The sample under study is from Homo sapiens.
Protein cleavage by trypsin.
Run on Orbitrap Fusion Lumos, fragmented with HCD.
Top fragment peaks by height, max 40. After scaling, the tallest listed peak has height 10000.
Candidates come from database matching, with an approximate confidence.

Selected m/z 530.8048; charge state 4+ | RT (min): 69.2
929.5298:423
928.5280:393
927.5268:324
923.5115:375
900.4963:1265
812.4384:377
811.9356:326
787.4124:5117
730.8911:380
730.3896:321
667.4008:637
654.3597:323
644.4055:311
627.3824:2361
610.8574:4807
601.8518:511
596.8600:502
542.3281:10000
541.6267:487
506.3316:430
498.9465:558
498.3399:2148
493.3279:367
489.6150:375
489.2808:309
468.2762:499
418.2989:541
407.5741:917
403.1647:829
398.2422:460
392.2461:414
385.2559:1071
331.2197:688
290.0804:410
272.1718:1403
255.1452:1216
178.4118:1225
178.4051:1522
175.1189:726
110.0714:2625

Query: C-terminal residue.
Arginine, i.e. R.

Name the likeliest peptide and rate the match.
[+304.2071]-SLRPPIDHLC[+57.0215]ELLPR
Confidence in the match: 99%

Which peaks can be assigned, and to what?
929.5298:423 [none]
928.5280:393 [none]
927.5268:324 [none]
923.5115:375 [none]
900.4963:1265 [y7]
812.4384:377 [b11(2+) iso1]
811.9356:326 [b11(2+)]
787.4124:5117 [y6]
730.8911:380 [y12(2+) iso1]
730.3896:321 [y12(2+)]
667.4008:637 [b9(2+)]
654.3597:323 [none]
644.4055:311 [b3-NH3]
627.3824:2361 [y5]
610.8574:4807 [b8(2+)]
601.8518:511 [b8-H2O(2+)]
596.8600:502 [none]
542.3281:10000 [b7(2+)]
541.6267:487 [b11(3+)]
506.3316:430 [none]
498.9465:558 [none]
498.3399:2148 [y4]
493.3279:367 [none]
489.6150:375 [none]
489.2808:309 [none]
468.2762:499 [none]
418.2989:541 [none]
407.5741:917 [b8(3+)]
403.1647:829 [internal LC[+57.0215]E]
398.2422:460 [none]
392.2461:414 [b1]
385.2559:1071 [y3]
331.2197:688 [b3(2+)]
290.0804:410 [internal C[+57.0215]E]
272.1718:1403 [y2]
255.1452:1216 [y2-NH3]
178.4118:1225 [none]
178.4051:1522 [none]
175.1189:726 [y1]
110.0714:2625 [Imm-H]

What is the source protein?
NADPH--cytochrome P450 reductase (POR, P16435), residues 436 to 450.

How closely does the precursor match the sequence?
Calc. m/z 530.8047, error +0.2 ppm.

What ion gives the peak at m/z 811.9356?
You are looking at b11(2+) at m/z 811.9356, which corresponds to the first 11 residues (SLRPPIDHLCE), charge 2+.